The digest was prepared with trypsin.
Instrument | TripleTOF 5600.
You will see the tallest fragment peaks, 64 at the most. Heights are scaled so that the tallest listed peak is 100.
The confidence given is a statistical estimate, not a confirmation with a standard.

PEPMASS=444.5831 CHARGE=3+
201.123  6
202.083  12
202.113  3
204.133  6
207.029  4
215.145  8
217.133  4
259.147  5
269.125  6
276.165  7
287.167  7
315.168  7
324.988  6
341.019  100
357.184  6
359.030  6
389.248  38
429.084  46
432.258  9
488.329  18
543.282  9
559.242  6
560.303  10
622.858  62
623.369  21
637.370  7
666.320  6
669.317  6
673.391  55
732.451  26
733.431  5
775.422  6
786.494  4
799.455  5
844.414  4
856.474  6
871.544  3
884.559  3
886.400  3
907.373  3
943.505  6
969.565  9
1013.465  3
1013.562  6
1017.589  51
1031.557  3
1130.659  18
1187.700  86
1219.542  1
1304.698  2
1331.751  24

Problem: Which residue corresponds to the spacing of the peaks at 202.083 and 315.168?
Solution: A residue mass of 113.084, that of leucine or isoleucine (L/I), matches the observed gap of 113.085.

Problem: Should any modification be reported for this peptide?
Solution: None.

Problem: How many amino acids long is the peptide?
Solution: 12 amino acid residues.

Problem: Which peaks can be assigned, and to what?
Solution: [(202.083, "b3"), (276.165, "y2"), (315.168, "b4"), (389.248, "y3"), (488.329, "y4"), (622.858, "y11++"), (732.451, "y6"), (844.414, "b8"), (943.505, "b9"), (1017.589, "y8"), (1130.659, "y9"), (1187.700, "y10"), (1331.751, "parent")]

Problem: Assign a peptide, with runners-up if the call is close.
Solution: SGGLERPFVLTR
Probability correct: 99%

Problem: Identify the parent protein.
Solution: Neutral alpha-glucosidase AB (ganaba, A0A8C7WJ07), residues 593 to 604; number of other genes with the same peptide: 1.